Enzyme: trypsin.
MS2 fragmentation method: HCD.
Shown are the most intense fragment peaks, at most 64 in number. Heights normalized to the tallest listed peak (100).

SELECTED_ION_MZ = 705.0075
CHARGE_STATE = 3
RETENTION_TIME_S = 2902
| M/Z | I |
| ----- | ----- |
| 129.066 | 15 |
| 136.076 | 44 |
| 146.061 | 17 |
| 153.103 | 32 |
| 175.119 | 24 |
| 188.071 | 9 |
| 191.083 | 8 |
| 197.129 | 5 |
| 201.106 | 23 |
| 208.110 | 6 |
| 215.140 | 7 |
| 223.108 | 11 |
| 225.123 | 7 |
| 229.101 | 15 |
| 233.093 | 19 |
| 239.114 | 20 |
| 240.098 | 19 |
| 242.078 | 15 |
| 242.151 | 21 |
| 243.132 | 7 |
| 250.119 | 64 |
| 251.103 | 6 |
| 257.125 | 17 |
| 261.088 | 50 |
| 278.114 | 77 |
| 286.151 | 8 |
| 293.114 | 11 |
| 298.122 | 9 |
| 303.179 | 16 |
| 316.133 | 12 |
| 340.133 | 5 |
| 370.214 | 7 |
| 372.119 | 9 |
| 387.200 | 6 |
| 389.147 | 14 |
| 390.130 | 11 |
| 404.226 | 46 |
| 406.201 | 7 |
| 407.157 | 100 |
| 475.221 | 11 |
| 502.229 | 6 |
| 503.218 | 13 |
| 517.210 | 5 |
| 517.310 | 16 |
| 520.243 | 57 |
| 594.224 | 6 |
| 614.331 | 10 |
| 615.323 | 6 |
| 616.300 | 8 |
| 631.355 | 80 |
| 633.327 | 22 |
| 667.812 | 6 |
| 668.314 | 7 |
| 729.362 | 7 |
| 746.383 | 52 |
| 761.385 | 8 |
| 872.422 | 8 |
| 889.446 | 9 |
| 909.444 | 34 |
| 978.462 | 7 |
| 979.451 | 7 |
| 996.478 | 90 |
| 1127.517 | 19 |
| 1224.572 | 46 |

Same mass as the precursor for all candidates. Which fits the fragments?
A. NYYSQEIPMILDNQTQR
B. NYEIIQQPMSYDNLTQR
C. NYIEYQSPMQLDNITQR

Option B.

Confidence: 0.99
Ion assignments:
- imm(Y), 136.076
- y1+, 175.119
- int(LT-H2O), 197.129
- int(PM-CO), 201.106
- int(LT), 215.140
- int(SY-CO), 223.108
- int(PM), 229.101
- int(SY-H2O), 233.093
- int(IQ), 242.151
- a2+, 250.119
- int(SY), 251.103
- int(QQ), 257.125
- b2-NH3+, 261.088
- b2+, 278.114
- y2-NH3+, 286.151
- int(YE), 293.114
- int(PMS-H2O), 298.122
- y2+, 303.179
- int(PMS), 316.133
- y3-NH3+, 387.200
- b3-H2O+, 389.147
- b3-NH3+, 390.130
- y3+, 404.226
- int(YEI), 406.201
- b3+, 407.157
- b4-H2O+, 502.229
- b4-NH3+, 503.218
- y4+, 517.310
- b4+, 520.243
- int(PMSYD), 594.224
- y5-NH3+, 614.331
- b5-NH3+, 616.300
- y5+, 631.355
- b5+, 633.327
- y11-H2O++, 667.812
- y11-H2O++ isotope, 668.314
- y6-NH3+, 729.362
- y6+, 746.383
- b6+, 761.385
- b7-NH3+, 872.422
- b7+, 889.446
- y7+, 909.444
- y8-H2O+, 978.462
- y8-NH3+, 979.451
- y8+, 996.478
- y9+, 1127.517
- y10+, 1224.572